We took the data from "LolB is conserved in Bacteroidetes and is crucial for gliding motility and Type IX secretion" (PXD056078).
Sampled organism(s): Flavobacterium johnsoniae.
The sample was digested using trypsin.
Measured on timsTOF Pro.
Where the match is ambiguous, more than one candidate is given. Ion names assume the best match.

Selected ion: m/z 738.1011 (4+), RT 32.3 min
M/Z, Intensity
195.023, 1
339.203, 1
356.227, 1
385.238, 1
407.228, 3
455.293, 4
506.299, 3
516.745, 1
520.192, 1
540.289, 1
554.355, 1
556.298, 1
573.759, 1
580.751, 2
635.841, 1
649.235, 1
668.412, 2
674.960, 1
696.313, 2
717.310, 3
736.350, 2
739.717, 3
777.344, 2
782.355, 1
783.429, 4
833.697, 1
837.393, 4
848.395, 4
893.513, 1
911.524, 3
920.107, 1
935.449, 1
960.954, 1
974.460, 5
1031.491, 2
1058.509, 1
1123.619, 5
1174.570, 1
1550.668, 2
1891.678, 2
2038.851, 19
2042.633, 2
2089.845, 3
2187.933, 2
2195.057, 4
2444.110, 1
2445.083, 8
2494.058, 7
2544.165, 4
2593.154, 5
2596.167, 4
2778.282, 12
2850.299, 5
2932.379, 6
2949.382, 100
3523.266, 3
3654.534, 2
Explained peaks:
407.228	y3 +PYK
506.299	y4 +V
736.350	y6 +DD
837.393	y7 +T
974.460	y8 +H
1031.491	y9 +G
1550.668	y13
2038.851	y17
2850.299	y24
356.227	b3 +VAK[Carbamidomethyl]
455.293	b4 +V
554.355	b5 +V
668.412	b6 +N
783.429	b7 +D
911.524	b8 +K
1123.619	b10 +PD
635.841	b11++ +F
2444.110	b21
848.395	b22+++ +V
339.203	b3-NH3
893.513	b8-H2O
2949.382	p
520.192	EC[Carbamidomethyl]MV internal
Plausible peptides:
#1 VAK[Carbamidomethyl]VVNDKPDFEC[Carbamidomethyl]MVEGHTDDVPYK | low
#2 [Carbamidomethyl]-VAKVVNDKPDFEC[Carbamidomethyl]MVEGHTDDVPYK | very low
These differ only in where the modification sits.
Measured neutral mass: 2948.375 Da